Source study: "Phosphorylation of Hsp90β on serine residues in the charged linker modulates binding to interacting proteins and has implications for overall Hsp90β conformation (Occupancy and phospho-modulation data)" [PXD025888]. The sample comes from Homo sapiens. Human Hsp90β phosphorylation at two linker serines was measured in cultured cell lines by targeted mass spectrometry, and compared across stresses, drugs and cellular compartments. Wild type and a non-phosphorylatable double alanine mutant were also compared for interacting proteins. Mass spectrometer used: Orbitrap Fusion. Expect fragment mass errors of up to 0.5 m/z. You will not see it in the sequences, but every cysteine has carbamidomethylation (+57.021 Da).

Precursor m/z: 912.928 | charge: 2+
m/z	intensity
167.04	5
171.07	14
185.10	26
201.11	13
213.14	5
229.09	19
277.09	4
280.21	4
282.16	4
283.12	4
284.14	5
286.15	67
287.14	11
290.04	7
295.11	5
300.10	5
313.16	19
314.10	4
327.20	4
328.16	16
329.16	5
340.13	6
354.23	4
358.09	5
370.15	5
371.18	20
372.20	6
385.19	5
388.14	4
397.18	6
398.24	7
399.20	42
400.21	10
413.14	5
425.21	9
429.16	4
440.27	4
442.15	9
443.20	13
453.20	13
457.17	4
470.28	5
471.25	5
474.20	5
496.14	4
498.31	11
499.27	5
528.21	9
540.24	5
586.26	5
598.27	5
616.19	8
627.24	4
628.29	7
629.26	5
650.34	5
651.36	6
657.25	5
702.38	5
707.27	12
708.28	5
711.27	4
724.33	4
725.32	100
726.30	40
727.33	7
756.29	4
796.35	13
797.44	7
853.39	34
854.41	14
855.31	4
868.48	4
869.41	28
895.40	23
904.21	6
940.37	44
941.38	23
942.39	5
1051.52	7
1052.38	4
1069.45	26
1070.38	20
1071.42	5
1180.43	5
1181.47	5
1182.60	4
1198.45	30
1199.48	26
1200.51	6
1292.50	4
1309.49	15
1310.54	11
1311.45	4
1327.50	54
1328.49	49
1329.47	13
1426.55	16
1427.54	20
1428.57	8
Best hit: AVDLVEEESGAPGEEQR[Label:13C(6)15N(4)]
Estimated probability: 99%
Not ruled out: nothing close
PTMs: a heavy SILAC label on R17
Chemical formula: C68[13C]6H119N17[15N]4O32
Monoisotopic mass: 1823.8413 Da
Share of listed intensity explained: 64%
Cleavages seen: 14 of 16
Protein match: Pre-mRNA-splicing factor ATP-dependent RNA helicase DHX16 (DHX16, O60231)
Position in protein: 311-327
Organism: Homo sapiens
Stretches of unproven order: A1-V2, G13-E14
Interpreted peaks:
y1-H2O	167.04
b2	171.07
y1	185.10
b3	286.15
y2-H2O	295.11
y2	313.16
a4	371.18
b4	399.20
b4 isotope	400.21
y3-NH3	425.21
y3	442.15
a5	470.28
b5	498.31
b5 isotope	499.27
b6	627.24
y5	628.29
y6-H2O	707.27
y6	725.32
y6 isotope	726.30
b7	756.29
y7	796.35
y7 isotope	797.44
y8	853.39
y8 isotope	854.41
y9	940.37
y9 isotope	941.38
y10-H2O	1051.52
y10	1069.45
y10 isotope	1070.38
y11	1198.45
y11 isotope	1199.48
y12-H2O	1309.49
y12	1327.50
y12 isotope	1328.49
y13	1426.55